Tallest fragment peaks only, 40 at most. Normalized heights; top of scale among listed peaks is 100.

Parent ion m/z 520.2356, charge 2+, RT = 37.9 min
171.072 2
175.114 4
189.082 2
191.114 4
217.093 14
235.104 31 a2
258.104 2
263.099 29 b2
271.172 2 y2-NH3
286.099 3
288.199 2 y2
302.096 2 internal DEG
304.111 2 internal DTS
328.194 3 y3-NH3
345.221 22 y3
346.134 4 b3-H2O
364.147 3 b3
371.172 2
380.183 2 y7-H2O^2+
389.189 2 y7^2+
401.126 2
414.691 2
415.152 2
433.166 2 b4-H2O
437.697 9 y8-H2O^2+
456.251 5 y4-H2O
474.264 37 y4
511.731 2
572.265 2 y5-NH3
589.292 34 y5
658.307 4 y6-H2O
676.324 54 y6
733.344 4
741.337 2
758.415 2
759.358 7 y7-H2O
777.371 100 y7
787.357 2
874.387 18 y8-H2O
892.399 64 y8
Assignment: FDTSDEGIR
Estimated probability: 99%
Theoretical neutral mass: 1038.4618 Da
Bond coverage: 7 of 8
Protein match: Internal virion protein (gp37, A9J7C5)
Residues: 1239-1247
Neutral mass: 1038.457 Da

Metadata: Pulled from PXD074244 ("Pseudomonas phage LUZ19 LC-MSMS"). Sample organism: Pseudomonas phage LUZ19. Proteomic characterisation of purified virions of the lytic Pseudomonas aeruginosa phage LUZ19, done alongside cryo-electron microscopy of the virion structure and cryo-electron tomography of its attachment to host cells. A single sample was analysed to identify the virion proteins. The peptides result from digestion with trypsin. Data were collected on impact II.